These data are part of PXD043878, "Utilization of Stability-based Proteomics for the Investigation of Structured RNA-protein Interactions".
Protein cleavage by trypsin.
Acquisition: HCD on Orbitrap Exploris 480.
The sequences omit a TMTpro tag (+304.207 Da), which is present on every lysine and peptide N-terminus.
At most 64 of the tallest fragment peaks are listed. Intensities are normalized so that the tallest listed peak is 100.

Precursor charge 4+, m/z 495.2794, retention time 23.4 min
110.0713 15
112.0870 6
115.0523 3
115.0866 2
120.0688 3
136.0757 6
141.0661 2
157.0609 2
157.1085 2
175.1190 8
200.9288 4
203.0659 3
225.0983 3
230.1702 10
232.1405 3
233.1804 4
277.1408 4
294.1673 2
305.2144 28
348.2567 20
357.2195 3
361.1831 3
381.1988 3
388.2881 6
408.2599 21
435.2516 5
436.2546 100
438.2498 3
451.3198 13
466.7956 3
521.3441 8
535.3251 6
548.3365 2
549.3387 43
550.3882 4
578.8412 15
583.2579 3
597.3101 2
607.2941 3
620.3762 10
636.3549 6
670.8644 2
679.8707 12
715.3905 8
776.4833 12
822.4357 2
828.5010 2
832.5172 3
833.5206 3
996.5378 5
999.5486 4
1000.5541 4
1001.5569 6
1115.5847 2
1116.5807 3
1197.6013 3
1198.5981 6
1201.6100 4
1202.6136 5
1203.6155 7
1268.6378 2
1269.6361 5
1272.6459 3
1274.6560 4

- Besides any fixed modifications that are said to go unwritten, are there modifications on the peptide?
  No modification to report.

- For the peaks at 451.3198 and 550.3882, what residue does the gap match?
  A gap of 99.0684 fits valine (V), residue mass 99.0684.

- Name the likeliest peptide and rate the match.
  #1 MIASDSHRPEVK (0.99)

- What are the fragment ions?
  110.0713 is H immonium; 112.0870 is R-17 immonium; 203.0659 is int SD; 225.0983 is int SH; 294.1673 is int HR; 305.2144 is cleaved tag; 357.2195 is y6^3; 381.1988 is int SHR; 408.2599 is a1; 436.2546 is b1; 451.3198 is y1; 466.7956 is y5^2; 521.3441 is a2; 535.3251 is y6^2; 549.3387 is b2; 550.3882 is y2; 578.8412 is y7^2; 620.3762 is b3; 636.3549 is y8^2; 670.8644 is y9-18^2; 679.8707 is y9^2; 715.3905 is y10^2; 776.4833 is y4; 822.4357 is b5

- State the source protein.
  Bcl-2-associated transcription factor 1 (BCLAF1, Q9NYF8), residues 537 to 548.

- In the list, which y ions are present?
  y1, y2, y4, y5, y6, y7, y8, y9 and y10.

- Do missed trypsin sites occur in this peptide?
  No site was missed.

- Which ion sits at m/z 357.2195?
  m/z: 357.2195 | Ion: y6^3 | Description: the last 6 residues (HRPEVK), charge 3+